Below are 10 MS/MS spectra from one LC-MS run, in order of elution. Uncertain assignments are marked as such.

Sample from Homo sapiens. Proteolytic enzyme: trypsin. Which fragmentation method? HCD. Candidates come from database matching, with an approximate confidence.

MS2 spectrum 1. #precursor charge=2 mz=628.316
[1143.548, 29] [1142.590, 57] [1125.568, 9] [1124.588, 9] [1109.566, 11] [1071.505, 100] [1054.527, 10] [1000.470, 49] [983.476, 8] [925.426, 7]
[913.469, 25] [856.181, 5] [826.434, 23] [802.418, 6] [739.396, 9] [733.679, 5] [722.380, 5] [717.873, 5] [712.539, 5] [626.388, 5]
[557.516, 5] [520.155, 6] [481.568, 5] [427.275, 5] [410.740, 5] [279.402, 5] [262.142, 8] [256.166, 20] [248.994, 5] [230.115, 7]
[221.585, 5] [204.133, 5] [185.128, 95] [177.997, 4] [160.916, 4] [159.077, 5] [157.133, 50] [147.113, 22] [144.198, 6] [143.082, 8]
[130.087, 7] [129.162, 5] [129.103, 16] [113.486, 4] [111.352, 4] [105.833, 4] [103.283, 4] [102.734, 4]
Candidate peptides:
1) IAASSSFRSSDK | strong, 90%
Modified residues: none; Bonds covered: 4 of 11; From protein: Endophilin-A2 (SH3GL1, Q99961); Stretches of unproven order: I1-A2, S4-S10
Explained peaks:
147.113 → y1
262.142 → y2
1000.470 → y9
1071.505 → y10
185.128 → b2
256.166 → b3
129.103 → y1-H2O
130.087 → y1-NH3
802.418 → b8-H2O
157.133 → a2
143.082 → int(AA)
159.077 → int(AS)
230.115 → int(AAS)

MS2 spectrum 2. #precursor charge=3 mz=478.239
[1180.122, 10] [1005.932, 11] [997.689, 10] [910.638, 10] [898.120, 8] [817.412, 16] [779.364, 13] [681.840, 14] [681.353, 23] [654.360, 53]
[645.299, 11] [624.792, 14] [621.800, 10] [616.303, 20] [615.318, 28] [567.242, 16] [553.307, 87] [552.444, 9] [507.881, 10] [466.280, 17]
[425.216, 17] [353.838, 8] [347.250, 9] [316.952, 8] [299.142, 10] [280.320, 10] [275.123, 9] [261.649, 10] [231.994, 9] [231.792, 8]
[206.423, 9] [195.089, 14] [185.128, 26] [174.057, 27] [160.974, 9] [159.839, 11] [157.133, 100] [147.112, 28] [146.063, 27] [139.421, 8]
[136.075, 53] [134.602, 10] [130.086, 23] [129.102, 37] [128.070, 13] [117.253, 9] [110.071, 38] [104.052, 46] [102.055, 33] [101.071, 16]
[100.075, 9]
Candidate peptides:
1) ALDRC[+57.0215]YTSYRK | very strong, 99%
Modified residues: carbamidomethylation on C5; Bonds covered: 6 of 10; From protein: Hydroxymethylglutaryl-CoA synthase, mitochondrial (HMGCS2, P54868); Stretches of unproven order: A1-L2, D3-C5, Y9-R10
Explained peaks:
147.112 → y1
466.280 → y3
553.307 → y4
654.360 → y5
817.412 → y6
624.792 → y9^2
185.128 → b2
779.364 → b6
129.102 → y1-H2O
130.086 → y1-NH3
157.133 → a2
136.075 → imm. Y

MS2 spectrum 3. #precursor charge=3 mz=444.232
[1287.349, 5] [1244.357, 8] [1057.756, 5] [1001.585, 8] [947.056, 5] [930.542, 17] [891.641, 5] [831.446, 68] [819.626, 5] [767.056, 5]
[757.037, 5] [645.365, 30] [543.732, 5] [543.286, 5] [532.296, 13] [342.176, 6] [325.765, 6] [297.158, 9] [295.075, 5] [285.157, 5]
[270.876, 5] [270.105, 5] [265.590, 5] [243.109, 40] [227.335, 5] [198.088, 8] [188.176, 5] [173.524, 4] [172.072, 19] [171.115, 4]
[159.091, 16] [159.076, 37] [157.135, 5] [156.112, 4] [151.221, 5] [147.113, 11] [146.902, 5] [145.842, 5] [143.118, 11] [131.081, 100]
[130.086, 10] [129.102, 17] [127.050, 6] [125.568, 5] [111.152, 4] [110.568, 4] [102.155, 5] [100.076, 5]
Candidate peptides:
1) SAGNAVWLNRDK | strong, 90%
Modified residues: none; Bonds covered: 4 of 11; From protein: Tyrosine--tRNA ligase, mitochondrial (YARS2, Q9Y2Z4); Stretches of unproven order: S1-A2, G3-V6, L8-D11
Explained peaks:
147.113 → y1
645.365 → y5
831.446 → y6
159.076 → b2
129.102 → y1-H2O
130.086 → y1-NH3
198.088 → b3-H2O
131.081 → a2
172.072 → int(GN)
243.109 → int(AGN)
285.157 → int(NAV)
342.176 → int(GNAV)
159.091 → imm. W

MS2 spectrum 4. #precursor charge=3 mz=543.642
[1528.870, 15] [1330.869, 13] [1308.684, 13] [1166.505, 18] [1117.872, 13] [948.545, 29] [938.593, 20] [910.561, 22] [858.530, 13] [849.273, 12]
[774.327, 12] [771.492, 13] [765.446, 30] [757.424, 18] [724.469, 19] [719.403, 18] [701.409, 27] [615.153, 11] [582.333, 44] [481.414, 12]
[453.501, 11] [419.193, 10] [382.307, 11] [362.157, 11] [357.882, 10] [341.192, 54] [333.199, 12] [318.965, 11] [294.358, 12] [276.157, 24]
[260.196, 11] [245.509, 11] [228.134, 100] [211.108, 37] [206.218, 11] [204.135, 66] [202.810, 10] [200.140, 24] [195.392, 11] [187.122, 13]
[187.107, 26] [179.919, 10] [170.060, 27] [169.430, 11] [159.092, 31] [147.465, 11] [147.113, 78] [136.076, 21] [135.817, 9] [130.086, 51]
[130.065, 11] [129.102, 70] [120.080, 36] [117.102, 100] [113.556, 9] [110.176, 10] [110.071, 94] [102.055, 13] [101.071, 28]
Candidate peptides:
1) VQLLRNWHQLHGK | very strong, 99%
Modified residues: none; Bonds covered: 6 of 12; From protein: Tumor necrosis factor receptor superfamily member 6 (FAS, P25445); Stretches of unproven order: V1-Q2, L3-W7, Q9-L10
Explained peaks:
147.113 → y1
204.135 → y2
341.192 → y3
582.333 → y5
719.403 → y6
701.409 → y11^2
228.134 → b2
129.102 → y1-H2O
130.086 → y1-NH3
187.107 → y2-NH3
211.108 → b2-NH3
200.140 → a2
101.071 → imm. Q
110.071 → imm. H
159.092 → imm. W

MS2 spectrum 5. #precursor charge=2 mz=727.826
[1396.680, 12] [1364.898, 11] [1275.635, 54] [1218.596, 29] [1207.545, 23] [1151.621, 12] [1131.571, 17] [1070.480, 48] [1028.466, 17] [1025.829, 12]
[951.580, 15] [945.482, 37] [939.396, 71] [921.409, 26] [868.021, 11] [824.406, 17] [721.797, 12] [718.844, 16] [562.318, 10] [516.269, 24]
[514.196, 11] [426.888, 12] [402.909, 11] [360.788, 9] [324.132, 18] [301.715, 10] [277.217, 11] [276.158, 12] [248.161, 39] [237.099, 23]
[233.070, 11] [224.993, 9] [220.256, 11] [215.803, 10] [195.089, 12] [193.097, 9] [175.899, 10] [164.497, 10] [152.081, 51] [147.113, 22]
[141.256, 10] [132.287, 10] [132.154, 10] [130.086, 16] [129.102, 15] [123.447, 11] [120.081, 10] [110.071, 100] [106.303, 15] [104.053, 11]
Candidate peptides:
1) [+42.0106]-HGSWGSGLDMHTK | strong, 90%
Modified residues: acetylation on the N-terminus; Bonds covered: 5 of 12; Stretches of unproven order: H1-G2, W4-D9, M10-H11
Explained peaks:
147.113 → y1
248.161 → y2
237.099 → b2
324.132 → b3
939.396 → b9
129.102 → y1-H2O
130.086 → y1-NH3
152.081 → a1
104.053 → imm. M
110.071 → imm. H

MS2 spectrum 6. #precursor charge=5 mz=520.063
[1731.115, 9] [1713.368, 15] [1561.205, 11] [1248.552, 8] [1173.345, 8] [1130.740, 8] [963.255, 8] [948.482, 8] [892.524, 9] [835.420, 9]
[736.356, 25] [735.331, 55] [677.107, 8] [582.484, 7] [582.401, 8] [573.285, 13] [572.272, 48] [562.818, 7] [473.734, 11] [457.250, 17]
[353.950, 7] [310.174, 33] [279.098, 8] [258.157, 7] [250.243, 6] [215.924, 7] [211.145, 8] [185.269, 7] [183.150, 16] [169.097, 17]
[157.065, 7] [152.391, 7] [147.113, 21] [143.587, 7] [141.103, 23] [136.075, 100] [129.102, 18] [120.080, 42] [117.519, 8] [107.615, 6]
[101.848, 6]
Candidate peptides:
1) APLALERGLRGTHM[+15.9949]ENVYDFYK | strong, 90%
Modified residues: oxidation on M14; Bonds covered: 6 of 21; From protein: Hydroxymethylglutaryl-CoA synthase, mitochondrial (HMGCS2, P54868); Stretches of unproven order: A1-P2, L3-V17
Explained peaks:
147.113 → y1
310.174 → y2
457.250 → y3
572.272 → y4
735.331 → y5
169.097 → b2
129.102 → y1-H2O
141.103 → a2
183.150 → int(PL-CO)
211.145 → int(PL)
279.098 → int(YD)
120.080 → imm. F
136.075 → imm. Y

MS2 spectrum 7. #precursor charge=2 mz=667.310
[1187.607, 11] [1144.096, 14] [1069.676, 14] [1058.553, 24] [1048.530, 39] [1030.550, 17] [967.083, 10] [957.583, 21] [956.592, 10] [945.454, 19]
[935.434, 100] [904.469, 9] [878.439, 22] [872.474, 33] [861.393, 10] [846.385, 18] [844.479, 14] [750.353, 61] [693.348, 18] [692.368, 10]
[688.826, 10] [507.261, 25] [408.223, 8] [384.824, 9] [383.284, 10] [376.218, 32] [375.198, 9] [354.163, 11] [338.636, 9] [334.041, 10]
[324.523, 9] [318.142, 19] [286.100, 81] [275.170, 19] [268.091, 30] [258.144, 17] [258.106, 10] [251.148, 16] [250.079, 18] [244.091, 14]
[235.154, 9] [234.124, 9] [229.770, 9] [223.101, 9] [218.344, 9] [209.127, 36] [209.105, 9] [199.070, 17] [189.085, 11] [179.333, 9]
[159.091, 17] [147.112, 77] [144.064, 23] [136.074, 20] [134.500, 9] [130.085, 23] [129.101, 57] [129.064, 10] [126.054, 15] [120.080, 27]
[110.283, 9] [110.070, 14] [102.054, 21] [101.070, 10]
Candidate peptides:
1) [+42.0106]-ENLGQGWMTQK | very strong, 99%
Modified residues: acetylation on the N-terminus; Bonds covered: 8 of 10; From protein: Epoxide hydrolase 1 (EPHX1, P07099); Stretches of unproven order: E1-N2, G4-Q5
Explained peaks:
147.112 → y1
275.170 → y2
376.218 → y3
507.261 → y4
693.348 → y5
750.353 → y6
935.434 → y8
1048.530 → y9
286.100 → b2
129.101 → y1-H2O
130.085 → y1-NH3
258.144 → y2-NH3
861.393 → y7-NH3
268.091 → b2-H2O
144.064 → a1
258.106 → a2
101.070 → imm. Q
102.054 → imm. E
159.091 → imm. W

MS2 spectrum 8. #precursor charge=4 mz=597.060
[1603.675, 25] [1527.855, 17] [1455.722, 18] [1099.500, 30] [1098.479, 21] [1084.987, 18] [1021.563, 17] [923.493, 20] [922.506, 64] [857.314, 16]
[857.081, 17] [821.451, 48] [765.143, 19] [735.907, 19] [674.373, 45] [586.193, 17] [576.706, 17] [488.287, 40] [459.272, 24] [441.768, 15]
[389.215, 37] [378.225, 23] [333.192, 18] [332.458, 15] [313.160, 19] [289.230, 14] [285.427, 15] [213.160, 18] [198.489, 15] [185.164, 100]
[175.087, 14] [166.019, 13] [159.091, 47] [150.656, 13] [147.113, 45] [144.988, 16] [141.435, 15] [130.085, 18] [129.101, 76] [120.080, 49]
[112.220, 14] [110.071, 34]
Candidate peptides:
1) PERGRFLHFHSVTFWVGNAK | strong, 90%
Modified residues: none; Bonds covered: 6 of 19; From protein: 4-hydroxyphenylpyruvate dioxygenase (HPD, P32754); Stretches of unproven order: P1-S11, V12-T13, G17-A19
Explained peaks:
147.113 → y1
389.215 → y4
488.287 → y5
674.373 → y6
821.451 → y7
1021.563 → y9
130.085 → y1-NH3
110.071 → imm. H
120.080 → imm. F
159.091 → imm. W

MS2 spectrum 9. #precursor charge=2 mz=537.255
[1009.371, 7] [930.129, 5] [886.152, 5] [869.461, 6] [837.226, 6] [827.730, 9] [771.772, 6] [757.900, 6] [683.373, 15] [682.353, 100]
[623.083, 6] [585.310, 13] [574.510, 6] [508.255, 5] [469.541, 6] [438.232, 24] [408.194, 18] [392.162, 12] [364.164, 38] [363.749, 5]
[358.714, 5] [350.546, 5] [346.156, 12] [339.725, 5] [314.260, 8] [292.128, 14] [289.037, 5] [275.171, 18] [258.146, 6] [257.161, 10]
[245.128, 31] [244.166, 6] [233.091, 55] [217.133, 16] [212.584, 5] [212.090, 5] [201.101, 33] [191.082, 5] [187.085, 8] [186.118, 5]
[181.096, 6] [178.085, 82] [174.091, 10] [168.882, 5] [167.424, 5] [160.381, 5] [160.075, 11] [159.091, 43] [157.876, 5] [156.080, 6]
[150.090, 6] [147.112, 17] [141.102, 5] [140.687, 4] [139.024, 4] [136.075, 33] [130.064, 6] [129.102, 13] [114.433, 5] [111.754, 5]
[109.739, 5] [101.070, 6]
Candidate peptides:
1) [+42.0106]-YWPFYQK | very strong, 99%
Modified residues: acetylation on the N-terminus; Bonds covered: 5 of 6; From protein: Glycine amidinotransferase, mitochondrial (GATM, P50440); Stretches of unproven order: Y1-W2
Explained peaks:
147.112 → y1
275.171 → y2
438.232 → y3
585.310 → y4
682.353 → y5
392.162 → b2
129.102 → y1-H2O
257.161 → y2-H2O
258.146 → y2-NH3
178.085 → a1
364.164 → a2
217.133 → int(PF-CO)
245.128 → int(PF)
292.128 → int(YQ)
408.194 → int(PFY)
101.070 → imm. Q
136.075 → imm. Y
159.091 → imm. W

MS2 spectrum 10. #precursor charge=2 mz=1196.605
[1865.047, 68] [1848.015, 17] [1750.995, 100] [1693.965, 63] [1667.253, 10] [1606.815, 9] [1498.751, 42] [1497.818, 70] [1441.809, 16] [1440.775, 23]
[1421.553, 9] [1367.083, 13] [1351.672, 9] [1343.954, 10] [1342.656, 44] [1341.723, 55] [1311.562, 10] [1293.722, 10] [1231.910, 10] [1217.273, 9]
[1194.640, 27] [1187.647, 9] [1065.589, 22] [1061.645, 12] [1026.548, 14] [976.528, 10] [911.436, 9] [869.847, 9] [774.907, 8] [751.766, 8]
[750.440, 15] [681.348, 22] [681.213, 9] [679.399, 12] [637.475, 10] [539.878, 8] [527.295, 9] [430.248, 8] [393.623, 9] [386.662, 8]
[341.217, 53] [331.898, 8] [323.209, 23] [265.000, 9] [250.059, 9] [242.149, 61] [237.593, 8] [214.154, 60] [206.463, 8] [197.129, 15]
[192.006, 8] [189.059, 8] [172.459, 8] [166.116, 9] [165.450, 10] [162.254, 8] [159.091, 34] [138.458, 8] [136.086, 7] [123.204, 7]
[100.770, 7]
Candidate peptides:
1) QIVWN[+0.9840]GPVGVFEWEAFARGTK | moderate, 80%
2) QIVWNGPVGVFEWEAFARGTK picked at isotope +1 | very weak, 5%
The 1 Da shift has two readings: isotope or deamidation.
From protein: Phosphoglycerate kinase 1 (PGK1, P00558)
Explained peaks, assuming the first:
242.149 → b2
341.217 → b3
527.295 → b4
323.209 → b3-H2O
214.154 → a2
159.091 → imm. W